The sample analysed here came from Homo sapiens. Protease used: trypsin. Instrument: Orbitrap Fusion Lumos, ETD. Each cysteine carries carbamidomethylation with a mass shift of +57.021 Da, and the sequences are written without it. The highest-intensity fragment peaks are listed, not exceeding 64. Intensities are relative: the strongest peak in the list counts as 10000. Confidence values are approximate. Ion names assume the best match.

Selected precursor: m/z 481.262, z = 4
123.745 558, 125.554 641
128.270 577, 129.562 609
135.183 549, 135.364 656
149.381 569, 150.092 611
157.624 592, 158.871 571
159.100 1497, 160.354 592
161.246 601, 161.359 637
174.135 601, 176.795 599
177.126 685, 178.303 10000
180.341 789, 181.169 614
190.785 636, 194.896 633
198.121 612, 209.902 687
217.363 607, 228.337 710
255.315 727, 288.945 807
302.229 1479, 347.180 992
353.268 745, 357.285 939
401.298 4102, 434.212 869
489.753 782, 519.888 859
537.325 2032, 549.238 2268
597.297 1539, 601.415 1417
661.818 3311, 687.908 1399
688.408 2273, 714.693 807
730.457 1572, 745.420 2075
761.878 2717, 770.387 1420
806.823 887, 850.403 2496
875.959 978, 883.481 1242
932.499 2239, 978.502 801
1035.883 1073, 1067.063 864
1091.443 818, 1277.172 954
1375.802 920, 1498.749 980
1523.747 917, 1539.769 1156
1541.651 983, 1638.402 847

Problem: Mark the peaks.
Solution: 159.10 -> z1, 347.18 -> z3, 434.21 -> z4, 549.24 -> z5, 850.40 -> z8, 978.50 -> z9, 489.75 -> z9++, 597.30 -> z11++, 661.82 -> z12++, 761.88 -> z14++, 174.14 -> c1, 302.23 -> c2, 401.30 -> c3, 601.42 -> c5, 730.46 -> c6, 537.33 -> c9++, 687.91 -> c12++, 745.42 -> c13++, 1523.75 -> z14+H, 688.41 -> c12++ iso1

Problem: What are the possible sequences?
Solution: RKVTVENTKTISDSTSR
Assignment confidence: very strong, 99%